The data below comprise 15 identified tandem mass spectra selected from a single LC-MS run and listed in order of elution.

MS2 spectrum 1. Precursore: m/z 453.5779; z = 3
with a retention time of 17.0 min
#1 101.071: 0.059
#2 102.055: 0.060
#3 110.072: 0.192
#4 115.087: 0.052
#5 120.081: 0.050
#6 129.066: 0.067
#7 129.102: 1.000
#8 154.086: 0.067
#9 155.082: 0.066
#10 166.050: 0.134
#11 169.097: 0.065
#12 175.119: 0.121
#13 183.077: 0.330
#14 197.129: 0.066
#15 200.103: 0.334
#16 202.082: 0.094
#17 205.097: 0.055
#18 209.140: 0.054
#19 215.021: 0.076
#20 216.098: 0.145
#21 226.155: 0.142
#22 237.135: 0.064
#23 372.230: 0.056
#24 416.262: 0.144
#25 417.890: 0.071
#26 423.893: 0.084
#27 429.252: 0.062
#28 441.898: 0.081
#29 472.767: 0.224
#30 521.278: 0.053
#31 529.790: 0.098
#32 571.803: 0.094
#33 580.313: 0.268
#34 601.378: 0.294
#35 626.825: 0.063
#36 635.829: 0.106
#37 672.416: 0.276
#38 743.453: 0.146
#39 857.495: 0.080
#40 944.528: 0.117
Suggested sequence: AQTNSNAAGKQLR (very strong)
Calculated mass: 1357.7062 Da
Share of listed intensity explained: 56%
Organism: Homo sapiens
Residues the ladder does not order: A1-Q2, G9-K10, Q11-L12
Fragment annotation:
- 200.103: b2
- 183.077: b2-NH3
- 601.378: y5
- 672.416: y6
- 580.313: y11^2+
- 472.767: y9^2+
- 743.453: y7
- 216.098: internal-TN
- 416.262: y3
- 175.119: y1
- 944.528: y9
- 635.829: y12-NH3^2+
- 529.790: y10^2+
- 571.803: y11-NH3^2+
- 202.082: internal-NS
- 857.495: y8
- 129.066: internal-AG
- 429.252: y8^2+
- 101.071: Imm-Q
- 372.230: y7^2+
- 521.278: y10-NH3^2+

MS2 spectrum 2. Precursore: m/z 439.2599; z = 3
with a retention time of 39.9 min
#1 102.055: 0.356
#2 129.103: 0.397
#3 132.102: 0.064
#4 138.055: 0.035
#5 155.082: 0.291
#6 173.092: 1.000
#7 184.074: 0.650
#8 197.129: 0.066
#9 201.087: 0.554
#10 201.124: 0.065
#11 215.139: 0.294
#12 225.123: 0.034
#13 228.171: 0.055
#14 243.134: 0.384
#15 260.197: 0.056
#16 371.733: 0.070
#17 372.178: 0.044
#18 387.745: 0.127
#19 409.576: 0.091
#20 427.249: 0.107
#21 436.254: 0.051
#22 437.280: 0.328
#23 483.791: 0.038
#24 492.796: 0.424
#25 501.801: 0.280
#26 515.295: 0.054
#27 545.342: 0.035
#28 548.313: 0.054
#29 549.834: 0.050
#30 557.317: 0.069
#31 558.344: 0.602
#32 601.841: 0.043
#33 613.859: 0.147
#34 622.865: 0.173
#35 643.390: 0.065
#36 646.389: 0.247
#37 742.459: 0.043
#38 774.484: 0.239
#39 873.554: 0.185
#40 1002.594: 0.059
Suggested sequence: AELEVKTREKL (very strong)
Calculated mass: 1314.7507 Da
Share of listed intensity explained: 73%
Organism: Homo sapiens
Residues the ladder does not order: R8-E9
Fragment annotation:
- 173.092: a2
- 558.344: y9^2+
- 201.087: b2
- 492.796: y8-H2O^2+
- 243.134: internal-EL
- 102.055: Imm-E
- 437.280: y7^2+
- 215.139: internal-EL-CO
- 501.801: y8^2+
- 646.389: y5
- 774.484: y6
- 873.554: y7
- 622.865: y10^2+
- 613.859: y10-H2O^2+
- 387.745: y6^2+
- 132.102: y1
- 1002.594: y8
- 260.197: y2
- 228.171: internal-VK
- 515.295: internal-KTRE
- 549.834: y9-NH3^2+
- 372.178: internal-ELE
- 545.342: y4
- 225.123: internal-EL-H2O

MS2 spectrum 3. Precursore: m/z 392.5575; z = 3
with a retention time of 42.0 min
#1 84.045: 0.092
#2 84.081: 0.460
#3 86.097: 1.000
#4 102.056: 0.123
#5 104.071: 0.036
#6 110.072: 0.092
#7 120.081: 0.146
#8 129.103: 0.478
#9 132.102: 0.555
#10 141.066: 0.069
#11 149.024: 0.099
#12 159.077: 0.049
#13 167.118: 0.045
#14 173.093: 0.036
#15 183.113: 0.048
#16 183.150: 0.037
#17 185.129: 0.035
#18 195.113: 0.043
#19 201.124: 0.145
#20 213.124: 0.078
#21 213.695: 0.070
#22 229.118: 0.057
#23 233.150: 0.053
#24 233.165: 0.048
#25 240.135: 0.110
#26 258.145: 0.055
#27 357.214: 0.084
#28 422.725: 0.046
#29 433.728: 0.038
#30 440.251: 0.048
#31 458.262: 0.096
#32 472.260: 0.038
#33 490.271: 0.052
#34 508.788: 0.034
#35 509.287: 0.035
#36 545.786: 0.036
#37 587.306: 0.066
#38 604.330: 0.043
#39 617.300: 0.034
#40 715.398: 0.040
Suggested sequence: KEVTEKEVTL (very strong)
Calculated mass: 1174.6445 Da
Share of listed intensity explained: 66%
Organism: Homo sapiens
Residues the ladder does not order: K1-E2
Fragment annotation:
- 86.097: Imm-L/I
- 132.102: y1
- 84.081: Imm-K-NH3
- 201.124: internal-VT
- 102.056: Imm-E
- 240.135: b2-H2O
- 458.262: b4
- 84.045: Imm-E-H2O
- 357.214: b3
- 587.306: b5
- 229.118: internal-EV
- 258.145: b2
- 233.150: y2
- 440.251: b4-H2O
- 183.113: internal-VT-H2O
- 422.725: b7^2+
- 715.398: b6
- 472.260: b8^2+

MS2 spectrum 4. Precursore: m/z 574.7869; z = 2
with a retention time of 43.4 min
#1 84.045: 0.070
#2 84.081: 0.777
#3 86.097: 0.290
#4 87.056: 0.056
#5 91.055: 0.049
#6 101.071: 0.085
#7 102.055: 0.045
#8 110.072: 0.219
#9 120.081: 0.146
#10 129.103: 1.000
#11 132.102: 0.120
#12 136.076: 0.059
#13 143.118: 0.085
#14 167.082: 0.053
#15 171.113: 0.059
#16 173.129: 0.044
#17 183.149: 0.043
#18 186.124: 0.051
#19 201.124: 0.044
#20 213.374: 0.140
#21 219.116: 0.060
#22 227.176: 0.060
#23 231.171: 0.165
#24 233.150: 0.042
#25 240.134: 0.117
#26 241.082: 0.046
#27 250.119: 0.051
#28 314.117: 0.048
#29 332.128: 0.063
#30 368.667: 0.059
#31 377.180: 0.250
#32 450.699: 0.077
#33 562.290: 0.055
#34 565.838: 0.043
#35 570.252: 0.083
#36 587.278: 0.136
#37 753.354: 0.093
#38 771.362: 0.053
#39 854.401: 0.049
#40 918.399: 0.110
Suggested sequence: KEQSNPSM(+15.99)VL (strong)
Calculated mass: 1147.5543 Da
Share of listed intensity explained: 54%
Organism: Homo sapiens
Residues the ladder does not order: K1-N5, P6-S7
Fragment annotation:
- 84.081: Imm-K-NH3
- 86.097: Imm-L/I
- 377.180: b7-H2O^2+
- 231.171: y2
- 587.278: b5
- 132.102: y1
- 240.134: b2-H2O
- 918.399: b8
- 753.354: b7-H2O
- 101.071: Imm-Q
- 570.252: b5-NH3
- 450.699: b8-H2O^2+
- 84.045: Imm-E-H2O
- 332.128: internal-PSM(+15.99)
- 87.056: Imm-N
- 562.290: y5
- 771.362: b7
- 854.401: b8-CH4SO
- 314.117: internal-PSM(+15.99)-H2O
- 102.055: Imm-E

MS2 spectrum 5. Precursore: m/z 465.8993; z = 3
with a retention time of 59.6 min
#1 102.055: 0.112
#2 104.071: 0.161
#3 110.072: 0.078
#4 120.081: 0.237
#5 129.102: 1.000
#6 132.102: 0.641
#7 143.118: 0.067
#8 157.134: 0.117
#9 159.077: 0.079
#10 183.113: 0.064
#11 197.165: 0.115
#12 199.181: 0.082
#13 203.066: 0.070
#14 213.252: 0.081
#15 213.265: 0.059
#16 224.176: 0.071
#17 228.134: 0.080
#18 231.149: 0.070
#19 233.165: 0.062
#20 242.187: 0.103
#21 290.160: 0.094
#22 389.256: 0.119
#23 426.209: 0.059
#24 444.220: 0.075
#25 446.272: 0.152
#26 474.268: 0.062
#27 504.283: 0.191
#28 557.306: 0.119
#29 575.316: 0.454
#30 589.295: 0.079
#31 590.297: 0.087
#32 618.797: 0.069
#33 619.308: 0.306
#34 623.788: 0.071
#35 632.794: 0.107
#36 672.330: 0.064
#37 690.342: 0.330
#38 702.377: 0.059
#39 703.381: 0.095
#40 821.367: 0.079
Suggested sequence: KLFDDSDERGTL (very strong)
Calculated mass: 1394.6678 Da
Share of listed intensity explained: 56%
Organism: Homo sapiens
Residues the ladder does not order: K1-L2, R9-T11
Fragment annotation:
- 132.102: y1
- 575.316: y5
- 690.342: y6
- 619.308: b5
- 120.081: Imm-F
- 504.283: b4
- 446.272: y4
- 389.256: b3
- 557.306: y5-H2O
- 102.055: Imm-E
- 632.794: b11^2+
- 242.187: b2
- 821.367: b7
- 159.077: internal-GT
- 444.220: internal-ERGT
- 224.176: b2-H2O
- 623.788: b11-H2O^2+
- 203.066: internal-DS
- 672.330: y6-H2O

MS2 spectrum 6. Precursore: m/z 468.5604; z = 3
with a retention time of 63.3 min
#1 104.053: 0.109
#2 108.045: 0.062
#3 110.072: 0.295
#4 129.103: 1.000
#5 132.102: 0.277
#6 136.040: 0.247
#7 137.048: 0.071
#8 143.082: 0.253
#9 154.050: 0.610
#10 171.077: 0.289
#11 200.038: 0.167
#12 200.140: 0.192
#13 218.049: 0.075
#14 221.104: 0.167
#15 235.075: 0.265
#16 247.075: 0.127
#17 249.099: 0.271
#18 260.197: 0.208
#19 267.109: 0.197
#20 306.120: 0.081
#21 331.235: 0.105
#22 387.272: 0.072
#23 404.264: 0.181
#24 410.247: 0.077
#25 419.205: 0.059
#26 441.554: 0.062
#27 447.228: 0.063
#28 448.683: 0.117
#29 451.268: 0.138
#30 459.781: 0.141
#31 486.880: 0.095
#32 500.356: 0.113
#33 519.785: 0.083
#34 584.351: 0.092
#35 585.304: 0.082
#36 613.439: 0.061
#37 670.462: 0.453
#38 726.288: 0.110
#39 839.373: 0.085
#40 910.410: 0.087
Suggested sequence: SM(+15.99)MDVDHQIAKL (strong)
Calculated mass: 1402.6585 Da
Share of listed intensity explained: 25%
Organism: Homo sapiens
Residues the ladder does not order: S1-M2, D4-I9
Fragment annotation:
- 110.072: Imm-H
- 171.077: b2-CH4SO
- 132.102: y1
- 235.075: b2
- 260.197: y2
- 104.053: Imm-M
- 331.235: y3
- 519.785: y9^2+
- 585.304: y10^2+
- 447.228: parent-CH4SO^3+

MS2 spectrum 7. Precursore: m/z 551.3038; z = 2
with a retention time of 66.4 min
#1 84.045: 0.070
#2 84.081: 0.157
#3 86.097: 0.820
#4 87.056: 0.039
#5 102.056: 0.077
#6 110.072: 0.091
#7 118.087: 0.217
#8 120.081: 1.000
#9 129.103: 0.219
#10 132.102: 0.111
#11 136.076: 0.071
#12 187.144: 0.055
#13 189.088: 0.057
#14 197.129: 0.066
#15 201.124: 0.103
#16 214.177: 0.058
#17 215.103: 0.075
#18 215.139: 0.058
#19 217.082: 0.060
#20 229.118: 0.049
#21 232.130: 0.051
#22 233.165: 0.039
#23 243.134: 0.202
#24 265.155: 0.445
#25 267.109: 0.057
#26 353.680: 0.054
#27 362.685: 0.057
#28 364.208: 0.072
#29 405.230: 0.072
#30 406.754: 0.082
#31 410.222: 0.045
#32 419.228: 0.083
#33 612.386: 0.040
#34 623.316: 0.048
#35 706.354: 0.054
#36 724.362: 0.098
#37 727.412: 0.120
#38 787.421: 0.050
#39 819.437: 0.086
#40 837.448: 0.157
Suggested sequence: KEHEVTIFV (very strong)
Calculated mass: 1100.5866 Da
Share of listed intensity explained: 74%
Organism: Homo sapiens
Residues the ladder does not order: K1-V5
Fragment annotation:
- 120.081: Imm-F
- 86.097: Imm-L/I
- 265.155: y2
- 118.087: y1
- 84.081: Imm-K-NH3
- 837.448: b7
- 201.124: internal-VT
- 724.362: b6
- 110.072: Imm-H
- 819.437: b7-H2O
- 419.228: b7^2+
- 102.056: Imm-E
- 84.045: Imm-E-H2O
- 197.129: internal-TI-H2O
- 215.139: internal-TI
- 267.109: internal-EH
- 362.685: b6^2+
- 187.144: internal-TI-CO
- 706.354: b6-H2O
- 353.680: b6-H2O^2+
- 229.118: internal-EV
- 623.316: b5
- 410.222: b7-H2O^2+

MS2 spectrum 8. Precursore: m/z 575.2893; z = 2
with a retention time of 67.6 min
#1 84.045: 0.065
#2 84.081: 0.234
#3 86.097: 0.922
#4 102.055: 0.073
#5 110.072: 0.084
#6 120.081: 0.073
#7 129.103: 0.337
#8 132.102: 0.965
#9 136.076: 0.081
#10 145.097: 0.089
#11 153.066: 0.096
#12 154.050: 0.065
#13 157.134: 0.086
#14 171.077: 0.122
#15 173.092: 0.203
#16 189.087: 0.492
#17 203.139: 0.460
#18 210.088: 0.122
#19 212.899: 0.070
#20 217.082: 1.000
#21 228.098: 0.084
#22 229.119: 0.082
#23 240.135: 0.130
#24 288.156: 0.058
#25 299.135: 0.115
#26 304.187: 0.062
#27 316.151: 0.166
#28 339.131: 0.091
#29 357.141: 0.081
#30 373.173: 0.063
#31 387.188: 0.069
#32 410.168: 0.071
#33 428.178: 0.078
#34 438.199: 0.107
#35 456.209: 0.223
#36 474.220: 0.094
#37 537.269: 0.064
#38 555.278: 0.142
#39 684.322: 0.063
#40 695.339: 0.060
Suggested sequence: SEVGTVEGSTAL (very strong)
Calculated mass: 1148.5561 Da
Share of listed intensity explained: 70%
Organism: Homo sapiens
Residues the ladder does not order: S1-E2, V6-S9
Fragment annotation:
- 217.082: b2
- 132.102: y1
- 86.097: Imm-L/I
- 189.087: a2
- 203.139: y2
- 456.209: b5-H2O
- 173.092: internal-TA
- 316.151: b3
- 555.278: b6-H2O
- 474.220: b5
- 145.097: internal-TA-CO
- 229.119: internal-EV
- 102.055: Imm-E
- 387.188: internal-EVGT
- 84.045: Imm-E-H2O
- 373.173: b4
- 684.322: b7-H2O
- 304.187: y3
- 288.156: a3

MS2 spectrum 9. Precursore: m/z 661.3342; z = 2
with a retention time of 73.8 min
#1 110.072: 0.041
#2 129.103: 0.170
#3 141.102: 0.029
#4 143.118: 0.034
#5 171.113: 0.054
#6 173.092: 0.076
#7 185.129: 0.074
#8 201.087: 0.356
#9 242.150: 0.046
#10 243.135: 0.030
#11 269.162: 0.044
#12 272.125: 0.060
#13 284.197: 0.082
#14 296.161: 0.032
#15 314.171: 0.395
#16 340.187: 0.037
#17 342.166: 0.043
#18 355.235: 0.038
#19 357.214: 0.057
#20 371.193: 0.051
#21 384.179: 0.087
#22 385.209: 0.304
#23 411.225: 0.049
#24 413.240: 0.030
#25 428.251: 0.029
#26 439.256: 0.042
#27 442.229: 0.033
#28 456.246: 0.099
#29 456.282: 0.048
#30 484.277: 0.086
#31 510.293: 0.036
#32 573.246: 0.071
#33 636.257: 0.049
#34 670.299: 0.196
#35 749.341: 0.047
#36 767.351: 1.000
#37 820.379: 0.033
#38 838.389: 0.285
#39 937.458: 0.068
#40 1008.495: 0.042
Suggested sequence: AELAVAPPGCSHLG (strong)
Organism: Homo sapiens
Fragment annotation:
- 767.351: y8
- 314.171: b3
- 201.087: b2
- 385.209: b4
- 838.389: y9
- 670.299: y7
- 384.179: y8^2+
- 484.277: b5
- 284.197: internal-LAV
- 173.092: a2
- 185.129: internal-LA
- 573.246: y6
- 937.458: y10
- 357.214: a4
- 171.113: y2-H2O
- 456.282: a5
- 749.341: y8-H2O
- 242.150: internal-AVA
- 1008.495: y11
- 110.072: Imm-H
- 355.235: internal-LAVA
- 820.379: y9-H2O
- 296.161: b3-H2O
- 243.135: internal-EL
- 413.240: internal-ELAV

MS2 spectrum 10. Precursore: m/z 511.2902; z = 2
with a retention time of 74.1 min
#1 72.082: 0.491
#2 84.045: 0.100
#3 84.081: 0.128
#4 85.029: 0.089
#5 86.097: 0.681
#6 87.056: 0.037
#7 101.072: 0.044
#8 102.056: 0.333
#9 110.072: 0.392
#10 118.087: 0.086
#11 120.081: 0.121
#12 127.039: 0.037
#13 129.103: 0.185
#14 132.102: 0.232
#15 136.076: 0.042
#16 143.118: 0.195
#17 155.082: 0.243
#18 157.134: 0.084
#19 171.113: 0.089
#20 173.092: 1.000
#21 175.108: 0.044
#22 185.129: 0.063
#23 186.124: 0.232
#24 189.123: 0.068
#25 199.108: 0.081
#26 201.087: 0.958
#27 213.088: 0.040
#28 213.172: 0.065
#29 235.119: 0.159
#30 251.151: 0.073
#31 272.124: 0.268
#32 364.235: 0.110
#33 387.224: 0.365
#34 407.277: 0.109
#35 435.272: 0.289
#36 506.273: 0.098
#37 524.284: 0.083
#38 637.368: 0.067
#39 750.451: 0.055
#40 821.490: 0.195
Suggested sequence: AEALIHPTGL (very strong)
Calculated mass: 1020.5604 Da
Share of listed intensity explained: 73%
Organism: Homo sapiens
Residues the ladder does not order: A1-E2, P7-T8
Fragment annotation:
- 173.092: a2
- 201.087: b2
- 86.097: Imm-L/I
- 110.072: Imm-H
- 387.224: y4
- 102.056: Imm-E
- 435.272: internal-ALIH
- 272.124: b3
- 132.102: y1
- 821.490: y8
- 235.119: internal-HP
- 364.235: internal-LIH
- 84.045: Imm-E-H2O
- 506.273: y5-H2O
- 171.113: y2-H2O
- 157.134: internal-AL-CO
- 524.284: y5
- 199.108: internal-PT
- 251.151: internal-IH
- 189.123: y2
- 637.368: y6
- 185.129: internal-AL
- 750.451: y7

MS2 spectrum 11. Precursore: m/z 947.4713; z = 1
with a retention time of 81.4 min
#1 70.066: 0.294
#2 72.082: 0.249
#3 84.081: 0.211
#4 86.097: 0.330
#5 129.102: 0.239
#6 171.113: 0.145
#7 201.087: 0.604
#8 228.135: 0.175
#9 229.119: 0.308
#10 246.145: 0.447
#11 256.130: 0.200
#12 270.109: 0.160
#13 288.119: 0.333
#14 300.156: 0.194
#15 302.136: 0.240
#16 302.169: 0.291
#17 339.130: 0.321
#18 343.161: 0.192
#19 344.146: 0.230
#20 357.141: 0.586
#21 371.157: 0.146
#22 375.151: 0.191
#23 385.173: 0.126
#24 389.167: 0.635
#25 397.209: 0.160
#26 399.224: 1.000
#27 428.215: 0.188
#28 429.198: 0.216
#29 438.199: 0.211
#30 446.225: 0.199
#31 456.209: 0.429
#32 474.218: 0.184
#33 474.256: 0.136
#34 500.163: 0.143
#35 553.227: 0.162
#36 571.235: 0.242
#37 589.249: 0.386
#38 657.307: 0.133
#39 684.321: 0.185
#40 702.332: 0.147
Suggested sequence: AESSVDLNL (very strong)
Calculated mass: 946.4607 Da
Share of listed intensity explained: 57%
Organism: Homo sapiens
Residues the ladder does not order: A1-E2, N8-L9
Fragment annotation:
- 389.167: internal-SSVD
- 201.087: b2
- 357.141: b4-H2O
- 246.145: y2
- 456.209: b5-H2O
- 589.249: b6
- 288.119: b3
- 86.097: Imm-L/I
- 229.119: internal-DL
- 72.082: Imm-V
- 571.235: b6-H2O
- 302.136: internal-SVD
- 446.225: a5
- 343.161: internal-DLN
- 375.151: b4
- 684.321: b7-H2O
- 474.218: b5
- 228.135: y2-H2O
- 702.332: b7
- 474.256: y4

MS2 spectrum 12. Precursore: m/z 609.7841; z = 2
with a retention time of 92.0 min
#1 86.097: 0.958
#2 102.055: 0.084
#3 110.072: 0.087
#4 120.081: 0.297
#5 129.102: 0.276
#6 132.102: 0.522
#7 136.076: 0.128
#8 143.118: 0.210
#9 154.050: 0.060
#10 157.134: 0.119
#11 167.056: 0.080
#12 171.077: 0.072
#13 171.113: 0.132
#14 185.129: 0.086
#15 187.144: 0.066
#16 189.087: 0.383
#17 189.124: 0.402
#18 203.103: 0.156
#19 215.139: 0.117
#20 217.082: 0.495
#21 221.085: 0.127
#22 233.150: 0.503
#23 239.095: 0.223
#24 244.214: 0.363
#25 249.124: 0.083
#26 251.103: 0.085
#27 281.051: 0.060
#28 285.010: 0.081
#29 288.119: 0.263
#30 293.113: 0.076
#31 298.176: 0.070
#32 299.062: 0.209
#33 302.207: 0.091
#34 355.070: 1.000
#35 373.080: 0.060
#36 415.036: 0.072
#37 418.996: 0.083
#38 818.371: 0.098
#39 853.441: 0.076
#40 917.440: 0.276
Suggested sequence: SEAASYEFTTL (strong)
Calculated mass: 1217.5452 Da
Share of listed intensity explained: 48%
Organism: Homo sapiens
Residues the ladder does not order: S1-E2, A4-T9
Fragment annotation:
- 86.097: Imm-L/I
- 132.102: y1
- 233.150: y2
- 217.082: b2
- 189.087: a2
- 120.081: Imm-F
- 288.119: b3
- 203.103: internal-TT
- 136.076: Imm-Y
- 215.139: y2-H2O
- 251.103: internal-SY
- 102.055: Imm-E
- 249.124: internal-FT
- 293.113: internal-YE

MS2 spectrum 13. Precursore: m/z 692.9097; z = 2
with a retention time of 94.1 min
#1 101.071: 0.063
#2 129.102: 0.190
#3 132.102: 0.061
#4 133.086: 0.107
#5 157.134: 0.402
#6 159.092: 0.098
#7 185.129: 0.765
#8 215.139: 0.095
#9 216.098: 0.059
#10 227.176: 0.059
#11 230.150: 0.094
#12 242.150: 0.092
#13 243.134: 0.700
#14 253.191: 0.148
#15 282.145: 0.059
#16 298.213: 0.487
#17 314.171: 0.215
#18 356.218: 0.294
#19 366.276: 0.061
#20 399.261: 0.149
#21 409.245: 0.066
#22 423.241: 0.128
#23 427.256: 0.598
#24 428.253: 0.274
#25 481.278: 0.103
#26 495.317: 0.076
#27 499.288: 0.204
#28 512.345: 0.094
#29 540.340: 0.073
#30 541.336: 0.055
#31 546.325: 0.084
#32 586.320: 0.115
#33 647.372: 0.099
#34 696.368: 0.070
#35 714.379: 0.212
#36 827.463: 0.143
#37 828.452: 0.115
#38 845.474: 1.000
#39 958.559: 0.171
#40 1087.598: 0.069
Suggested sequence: ALLELPTTKASQL (very strong)
Calculated mass: 1383.7973 Da
Share of listed intensity explained: 81%
Organism: Homo sapiens
Residues the ladder does not order: A1-L2, P6-T7, K9-Q12
Fragment annotation:
- 845.474: y8
- 185.129: b2
- 243.134: y2-NH3
- 427.256: b4
- 298.213: b3
- 157.134: a2
- 356.218: internal-LLE
- 428.253: internal-PTTK
- 499.288: internal-PTTKA
- 958.559: y9
- 399.261: a4
- 827.463: y8-H2O
- 423.241: y8^2+
- 586.320: internal-PTTKAS
- 828.452: y8-NH3
- 647.372: y6
- 230.150: internal-TK
- 512.345: a5
- 242.150: y2-H2O
- 546.325: y5
- 540.340: b5
- 1087.598: y10
- 409.245: b4-H2O
- 101.071: Imm-Q
- 132.102: y1
- 227.176: internal-LL
- 216.098: internal-SQ

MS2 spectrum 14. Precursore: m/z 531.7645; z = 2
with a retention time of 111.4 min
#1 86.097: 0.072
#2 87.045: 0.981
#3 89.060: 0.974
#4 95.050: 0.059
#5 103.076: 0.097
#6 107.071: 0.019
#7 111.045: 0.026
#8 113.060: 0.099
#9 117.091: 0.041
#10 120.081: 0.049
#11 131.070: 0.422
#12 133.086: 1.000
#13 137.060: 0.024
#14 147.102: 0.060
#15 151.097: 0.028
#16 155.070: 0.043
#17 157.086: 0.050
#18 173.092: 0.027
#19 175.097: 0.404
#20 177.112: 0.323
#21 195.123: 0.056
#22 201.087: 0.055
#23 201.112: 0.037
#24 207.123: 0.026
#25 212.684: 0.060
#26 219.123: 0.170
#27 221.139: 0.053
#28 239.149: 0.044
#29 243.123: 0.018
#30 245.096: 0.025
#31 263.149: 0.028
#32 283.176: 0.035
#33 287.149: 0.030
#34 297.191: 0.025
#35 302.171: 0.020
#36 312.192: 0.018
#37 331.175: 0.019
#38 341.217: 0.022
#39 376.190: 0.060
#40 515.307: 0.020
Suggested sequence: AEFPLEPM(+15.99)L (strong)
Calculated mass: 1061.5103 Da
Share of listed intensity explained: 5%
Organism: Homo sapiens
Residues the ladder does not order: A1-E2, F3-E6, P7-L9
Fragment annotation:
- 86.097: Imm-L/I
- 376.190: y3
- 201.087: b2
- 120.081: Imm-F
- 173.092: a2
- 312.192: y3-CH4SO

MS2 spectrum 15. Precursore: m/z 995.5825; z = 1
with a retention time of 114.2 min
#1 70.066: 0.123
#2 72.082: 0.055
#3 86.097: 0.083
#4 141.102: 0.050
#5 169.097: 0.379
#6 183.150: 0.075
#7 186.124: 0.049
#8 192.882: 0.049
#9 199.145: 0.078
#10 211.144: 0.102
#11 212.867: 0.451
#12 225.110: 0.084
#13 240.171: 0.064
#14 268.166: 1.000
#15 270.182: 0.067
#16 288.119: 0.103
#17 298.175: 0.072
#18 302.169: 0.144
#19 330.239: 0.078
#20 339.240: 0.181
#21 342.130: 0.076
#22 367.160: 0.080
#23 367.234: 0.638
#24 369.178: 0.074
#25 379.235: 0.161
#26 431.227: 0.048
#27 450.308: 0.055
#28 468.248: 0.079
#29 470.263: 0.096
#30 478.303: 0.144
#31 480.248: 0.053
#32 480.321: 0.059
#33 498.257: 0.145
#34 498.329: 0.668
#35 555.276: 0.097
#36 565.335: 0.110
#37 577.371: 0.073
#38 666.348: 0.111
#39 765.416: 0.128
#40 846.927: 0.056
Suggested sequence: AESPLPAVVL (strong)
Calculated mass: 994.5699 Da
Share of listed intensity explained: 61%
Organism: Homo sapiens
Residues the ladder does not order: A1-S3, P4-L5, P6-A7, V9-L10
Fragment annotation:
- 268.166: internal-PAV
- 498.329: y5
- 367.234: internal-PAVV
- 379.235: internal-PLPA
- 498.257: b5
- 478.303: internal-PLPAV
- 765.416: b8
- 70.066: Imm-P
- 666.348: b7
- 288.119: b3
- 470.263: a5
- 86.097: Imm-L/I
- 330.239: y3
- 577.371: internal-PLPAVV
- 298.175: internal-SPL
- 270.182: internal-AVV
- 72.082: Imm-V
- 480.248: b5-H2O

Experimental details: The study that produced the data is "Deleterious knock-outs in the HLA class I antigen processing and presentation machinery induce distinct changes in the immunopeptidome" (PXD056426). Species: Homo sapiens. HLA-I complexes immunoprecipitated with cross-linked W6/32 antibody from 10^8 cells, C18 desalting, iRT spike-in; Easy-nLC 1200 with 450 mm C18 column, 120 min gradient, Q Exactive HF-X, DDA Top20 and DIA. Conditions of this sample: strain: HAP1; material: cultured cells; extract: HLA class I immunopeptides (W6/32 immunoprecipitation). The samples were not digested with a protease. Acquired with HCD fragmentation.